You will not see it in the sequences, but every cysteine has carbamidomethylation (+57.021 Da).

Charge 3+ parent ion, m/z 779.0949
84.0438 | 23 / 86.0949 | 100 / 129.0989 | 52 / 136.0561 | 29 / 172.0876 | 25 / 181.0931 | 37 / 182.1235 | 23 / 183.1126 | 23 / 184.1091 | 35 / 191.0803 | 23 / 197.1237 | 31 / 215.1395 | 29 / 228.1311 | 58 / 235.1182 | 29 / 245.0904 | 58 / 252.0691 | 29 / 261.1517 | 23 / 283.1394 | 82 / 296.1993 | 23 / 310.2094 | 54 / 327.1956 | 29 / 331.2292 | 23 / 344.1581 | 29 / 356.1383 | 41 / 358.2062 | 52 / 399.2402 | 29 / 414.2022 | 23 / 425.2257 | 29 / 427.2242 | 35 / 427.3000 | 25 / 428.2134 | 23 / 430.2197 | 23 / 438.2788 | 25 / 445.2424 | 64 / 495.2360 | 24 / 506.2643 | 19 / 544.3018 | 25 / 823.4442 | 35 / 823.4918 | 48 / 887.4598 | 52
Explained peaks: 261.1517 y2 +NK | 358.2062 y3 +P | 445.2424 y4 +S | 544.3018 y5 +V | 887.4598 y8 +PM(+15.99)V | 215.1395 b2 +LT | 427.3000 b4 +LV | 427.2242 y4-H2O | 428.2134 y4-NH3 | 197.1237 b2-H2O | 310.2094 b3-H2O | 283.1394 internal PGQ | 84.0438 immonium Q-NH3 | 86.0949 immonium L/I
Suggested sequence: LTLVQVVDAPGQVQPM(+15.99)VVSPNK [highly likely, 90%]
Molecular formula: C103H175N27O32S
Monoisotopic mass: 2334.2617 Da
Mass error: +0.5 ppm
Backbone bonds with an ion: 7 of 21
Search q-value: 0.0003
Source protein: 6-phosphogluconolactonase (pgl, A6T6J6)
Organism: Klebsiella pneumoniae
Precursor neutral mass: 2334.263 Da
Order taken from the database: L1-T2, L3-V4, Q5-Q14, P15-V17, N21-K22

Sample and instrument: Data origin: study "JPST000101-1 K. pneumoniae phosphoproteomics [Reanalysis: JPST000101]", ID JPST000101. Taxon: Klebsiella pneumoniae. Digestion: trypsin. Tandem mass spectra were obtained on TripleTOF 5600.